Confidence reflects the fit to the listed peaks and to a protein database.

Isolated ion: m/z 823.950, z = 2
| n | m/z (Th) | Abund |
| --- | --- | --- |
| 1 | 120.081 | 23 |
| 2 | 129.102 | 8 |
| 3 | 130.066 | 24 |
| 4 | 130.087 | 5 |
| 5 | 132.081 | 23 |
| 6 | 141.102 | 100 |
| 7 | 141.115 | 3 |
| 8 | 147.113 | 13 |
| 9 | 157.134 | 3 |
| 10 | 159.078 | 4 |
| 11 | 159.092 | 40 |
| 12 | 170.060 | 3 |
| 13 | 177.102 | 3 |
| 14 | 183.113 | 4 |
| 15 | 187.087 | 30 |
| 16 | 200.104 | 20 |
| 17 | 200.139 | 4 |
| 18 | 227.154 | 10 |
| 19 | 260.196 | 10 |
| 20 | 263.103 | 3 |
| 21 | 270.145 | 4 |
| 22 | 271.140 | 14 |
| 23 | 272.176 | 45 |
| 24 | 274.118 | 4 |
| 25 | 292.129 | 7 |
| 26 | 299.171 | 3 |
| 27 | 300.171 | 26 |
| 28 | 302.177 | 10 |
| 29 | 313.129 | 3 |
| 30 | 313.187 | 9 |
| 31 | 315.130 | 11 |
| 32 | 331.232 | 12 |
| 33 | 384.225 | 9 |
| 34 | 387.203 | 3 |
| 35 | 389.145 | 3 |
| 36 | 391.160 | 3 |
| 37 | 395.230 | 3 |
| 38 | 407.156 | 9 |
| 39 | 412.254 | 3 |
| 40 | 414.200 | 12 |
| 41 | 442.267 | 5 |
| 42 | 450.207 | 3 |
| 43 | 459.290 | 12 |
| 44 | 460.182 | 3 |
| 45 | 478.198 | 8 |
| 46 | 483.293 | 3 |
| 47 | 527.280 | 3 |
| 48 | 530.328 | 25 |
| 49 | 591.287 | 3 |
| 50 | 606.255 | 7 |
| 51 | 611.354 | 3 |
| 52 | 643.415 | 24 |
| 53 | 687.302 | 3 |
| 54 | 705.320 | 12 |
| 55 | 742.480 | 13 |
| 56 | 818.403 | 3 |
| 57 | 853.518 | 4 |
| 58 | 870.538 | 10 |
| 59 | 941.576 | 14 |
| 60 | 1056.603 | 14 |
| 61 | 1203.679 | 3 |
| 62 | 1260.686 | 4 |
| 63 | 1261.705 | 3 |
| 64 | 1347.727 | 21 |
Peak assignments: y(1) +K (147.113), y(2) +L (260.196), y(3) +A (331.232), y(4) +Q (459.290), y(5) +A (530.328), y(6) +I (643.415), y(7) +V (742.480), y(8) +Q (870.538), y(9) +A (941.576), y(10) +D (1056.603), y(11) +F (1203.679), y(12) +G (1260.686), y(13) +S (1347.727), b(2) +LW (300.171), b(3) +S (387.203), b(5) +GF (591.287), y(1)-H2O (129.102), y(1)-NH3 (130.087), y(4)-NH3 (442.267), y(8)-NH3 (853.518), a(2) (272.176), internal-AQ (200.104), internal-FD (263.103), internal-AQA (271.140), internal-WS (274.118), internal-SGF (292.129), internal-AQV (299.171), internal-IAQ (313.187), internal-DAQ (315.130), internal-IAQA (384.225), internal-GFDA (391.160), internal-SGFD (407.156), internal-AQVI (412.254), internal-DAQV (414.200), immonium F (120.081), immonium W (159.092)
Likeliest peptide: LWSGFDAQVIAQALK - almost certain, 99%
Explained intensity: 61%
Backbone bonds with an ion: 13 of 14
Precursor neutral mass: 1645.885 Da
Specificity: one end was not made by the enzyme

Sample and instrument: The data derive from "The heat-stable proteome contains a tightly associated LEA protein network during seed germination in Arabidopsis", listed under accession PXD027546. The sample is from Arabidopsis thaliana. Heat-stable protein fraction (95 °C, 10 min); filter-aided urea digestion with trypsin/Lys-C; C18 desalting; nanoLC on a PepMap C18 25 cm column with a 120 min gradient; Q Exactive HF, data-dependent top-10 positive-mode acquisition. The sample: strain: Col-0; genotype: wild type; extract: heat-stable protein fraction. Enzyme: trypsin. Acquisition: HCD on Q Exactive HF.